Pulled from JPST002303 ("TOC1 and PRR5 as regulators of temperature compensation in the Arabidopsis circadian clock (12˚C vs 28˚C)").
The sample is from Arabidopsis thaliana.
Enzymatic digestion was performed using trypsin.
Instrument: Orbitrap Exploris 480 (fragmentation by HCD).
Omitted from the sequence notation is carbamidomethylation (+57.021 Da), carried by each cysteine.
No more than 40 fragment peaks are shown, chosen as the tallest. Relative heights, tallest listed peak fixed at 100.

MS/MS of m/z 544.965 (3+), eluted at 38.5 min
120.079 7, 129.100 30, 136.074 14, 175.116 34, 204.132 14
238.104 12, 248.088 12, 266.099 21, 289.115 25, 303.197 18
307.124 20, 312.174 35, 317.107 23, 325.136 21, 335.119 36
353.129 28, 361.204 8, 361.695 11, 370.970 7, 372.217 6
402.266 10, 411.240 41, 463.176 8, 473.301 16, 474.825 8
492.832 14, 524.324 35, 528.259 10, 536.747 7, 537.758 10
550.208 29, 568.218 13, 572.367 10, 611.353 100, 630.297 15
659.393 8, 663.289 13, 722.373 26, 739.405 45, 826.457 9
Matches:
1. GSKVEELGSSSVAVVGK: 90%
Modifications: none | Chemical formula: C69H121N19O26 | Theoretical neutral mass: 1631.8730 Da | Backbone bonds with an ion: 8 of 16 | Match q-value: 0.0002 | Neutral mass: 1631.873 Da | Residues whose order the peaks leave open: G1-V4, L7-S10, G16-K17
Annotated peaks:
120.079 7 (none), 129.100 30 (y_1-H2O), 136.074 14 (none), 175.116 34 (none), 204.132 14 (y_2)
238.104 12 (none), 248.088 12 (none), 266.099 21 (none), 289.115 25 (none), 303.197 18 (y_3)
307.124 20 (none), 312.174 35 (none), 317.107 23 (none), 325.136 21 (none), 335.119 36 (none)
353.129 28 (none), 361.204 8 (none), 361.695 11 (none), 370.970 7 (none), 372.217 6 (b_4)
402.266 10 (y_4), 411.240 41 (none), 463.176 8 (none), 473.301 16 (y_5), 474.825 8 (none)
492.832 14 (none), 524.324 35 (none), 528.259 10 (none), 536.747 7 (none), 537.758 10 (none)
550.208 29 (none), 568.218 13 (none), 572.367 10 (y_6), 611.353 100 (none), 630.297 15 (b_6)
659.393 8 (y_7), 663.289 13 (none), 722.373 26 (none), 739.405 45 (none), 826.457 9 (none)